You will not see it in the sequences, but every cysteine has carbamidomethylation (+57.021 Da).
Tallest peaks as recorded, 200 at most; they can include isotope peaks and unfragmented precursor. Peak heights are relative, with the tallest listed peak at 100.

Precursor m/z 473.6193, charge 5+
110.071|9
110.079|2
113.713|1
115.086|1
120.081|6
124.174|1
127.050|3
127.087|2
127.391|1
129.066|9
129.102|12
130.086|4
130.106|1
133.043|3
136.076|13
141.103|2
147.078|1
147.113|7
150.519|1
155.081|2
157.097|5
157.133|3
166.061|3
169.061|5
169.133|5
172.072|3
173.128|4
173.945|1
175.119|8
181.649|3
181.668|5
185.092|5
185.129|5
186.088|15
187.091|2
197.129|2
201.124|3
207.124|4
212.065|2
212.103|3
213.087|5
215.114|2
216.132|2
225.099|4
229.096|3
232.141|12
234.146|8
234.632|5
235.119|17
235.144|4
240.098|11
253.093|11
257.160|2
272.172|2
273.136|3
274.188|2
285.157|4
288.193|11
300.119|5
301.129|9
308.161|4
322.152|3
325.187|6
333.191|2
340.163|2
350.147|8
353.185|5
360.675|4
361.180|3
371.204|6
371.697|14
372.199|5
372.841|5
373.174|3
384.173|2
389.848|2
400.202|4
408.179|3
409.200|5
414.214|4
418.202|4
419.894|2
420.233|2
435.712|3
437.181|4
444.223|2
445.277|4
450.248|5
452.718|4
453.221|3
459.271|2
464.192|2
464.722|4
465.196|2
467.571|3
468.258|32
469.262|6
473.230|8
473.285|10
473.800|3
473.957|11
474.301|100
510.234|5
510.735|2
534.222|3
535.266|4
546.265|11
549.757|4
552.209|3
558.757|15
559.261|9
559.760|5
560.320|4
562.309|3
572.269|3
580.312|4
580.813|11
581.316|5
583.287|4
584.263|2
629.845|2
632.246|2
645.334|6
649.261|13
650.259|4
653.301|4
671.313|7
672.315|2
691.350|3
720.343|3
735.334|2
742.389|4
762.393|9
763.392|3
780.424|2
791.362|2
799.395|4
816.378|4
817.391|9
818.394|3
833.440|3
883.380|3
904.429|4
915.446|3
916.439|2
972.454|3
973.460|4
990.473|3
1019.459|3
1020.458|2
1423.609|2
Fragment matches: 147.113 y(1) +K, 234.146 y(2) +S, 371.204 y(3) +H, 468.258 y(4) +P, 234.632 y(4)^2+, 583.287 y(5) +D, 720.343 y(6) +H, 360.675 y(6)^2+, 817.391 y(7) +P, 409.200 y(7)^2+, 273.136 y(7)^3+, 904.429 y(8) +S, 452.718 y(8)^2+, 1019.459 y(9) +D, 510.234 y(9)^2+, 558.757 y(10)^2+ +P, 372.841 y(10)^3+, 671.313 b(5), 990.473 b(8) +YVG, 129.102 y(1)-H2O, 130.086 y(1)-NH3, 216.132 y(2)-H2O, 450.248 y(4)-H2O, 799.395 y(7)-H2O, 400.202 y(7)-H2O^2+, 549.757 y(10)-H2O^2+, 240.098 b(2)-H2O, 353.185 b(3)-H2O, 653.301 b(5)-H2O, 816.378 b(6)-H2O, 915.446 b(7)-H2O, 972.454 b(8)-H2O, 572.269 b(10)-H2O^2+, 229.096 internal GNG, 300.119 internal SPD, 322.152 internal SPH, 350.147 internal PHD, 414.214 internal IYH, 437.181 internal DSPH, 464.192 internal YHY, 584.263 internal PHDPH, 649.261 internal PDSPHD, 110.071 immonium H, 136.076 immonium Y, 130.106 y(1)-H2O M+1, 361.180 y(6)^2+ M+1, 373.174 y(10)^3+ M+1, 453.221 y(8)^2+ M+1, 469.262 y(4) M+1, 510.735 y(9)^2+ M+1, 559.261 y(10)^2+ M+1, 559.760 y(10)^2+ M+2, 650.259 internal PDSPHD M+1, 672.315 b(5) M+1, 818.394 y(7) M+1, 1020.458 y(9) M+1
Rank 1: EQIYHYVGNGSPDSPHDPHSK (very high, 99%)
Chemical formula: C103H146N30O35
Calculated mass: 2363.0567 Da
Intensity explained: 38%
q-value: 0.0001
From protein: Aconitate hydratase A (acn, O53166)
Residues: 389-409
Measured neutral mass: 2363.060 Da

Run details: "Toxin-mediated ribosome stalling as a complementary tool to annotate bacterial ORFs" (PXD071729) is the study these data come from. Material from Mycobacterium tuberculosis H37Rv was analysed. Digest: trypsin. Analysis was carried out on Orbitrap Eclipse.